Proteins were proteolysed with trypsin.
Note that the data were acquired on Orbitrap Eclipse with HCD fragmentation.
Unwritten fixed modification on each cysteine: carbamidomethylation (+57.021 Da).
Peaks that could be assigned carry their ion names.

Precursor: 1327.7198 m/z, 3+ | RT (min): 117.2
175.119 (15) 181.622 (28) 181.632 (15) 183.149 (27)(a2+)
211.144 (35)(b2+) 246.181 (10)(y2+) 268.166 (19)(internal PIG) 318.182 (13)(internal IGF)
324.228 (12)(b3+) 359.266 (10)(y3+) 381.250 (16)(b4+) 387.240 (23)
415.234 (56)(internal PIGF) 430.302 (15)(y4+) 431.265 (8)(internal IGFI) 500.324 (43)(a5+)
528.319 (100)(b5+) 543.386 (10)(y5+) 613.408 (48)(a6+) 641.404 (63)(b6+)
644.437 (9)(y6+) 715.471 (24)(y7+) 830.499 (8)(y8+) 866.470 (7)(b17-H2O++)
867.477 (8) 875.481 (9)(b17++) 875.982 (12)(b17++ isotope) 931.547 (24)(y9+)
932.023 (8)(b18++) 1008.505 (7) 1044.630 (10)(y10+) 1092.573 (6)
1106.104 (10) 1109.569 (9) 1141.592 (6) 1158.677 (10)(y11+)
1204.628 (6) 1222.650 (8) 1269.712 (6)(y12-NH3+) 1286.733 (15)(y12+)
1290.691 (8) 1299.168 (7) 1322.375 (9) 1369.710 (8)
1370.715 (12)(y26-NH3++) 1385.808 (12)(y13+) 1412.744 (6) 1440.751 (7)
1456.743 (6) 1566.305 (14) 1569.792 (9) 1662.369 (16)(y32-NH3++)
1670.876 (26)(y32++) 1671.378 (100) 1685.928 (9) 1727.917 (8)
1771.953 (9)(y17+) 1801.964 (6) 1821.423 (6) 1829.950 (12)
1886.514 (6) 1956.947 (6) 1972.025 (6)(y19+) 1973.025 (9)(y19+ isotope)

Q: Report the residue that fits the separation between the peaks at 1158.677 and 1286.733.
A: The residue matching the gap of 128.056 is glutamine (Q), residue mass 128.059.

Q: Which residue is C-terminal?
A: Lysine [K].

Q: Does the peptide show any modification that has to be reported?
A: No, nothing to report.

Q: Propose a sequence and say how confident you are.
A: IPIGFIPLGQTSSLSHTLFAESGNQVQNITDATLAIVK
How sure: 99%

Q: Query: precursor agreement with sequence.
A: The m/z calculates to 1327.7159, so the error is +2.9 ppm.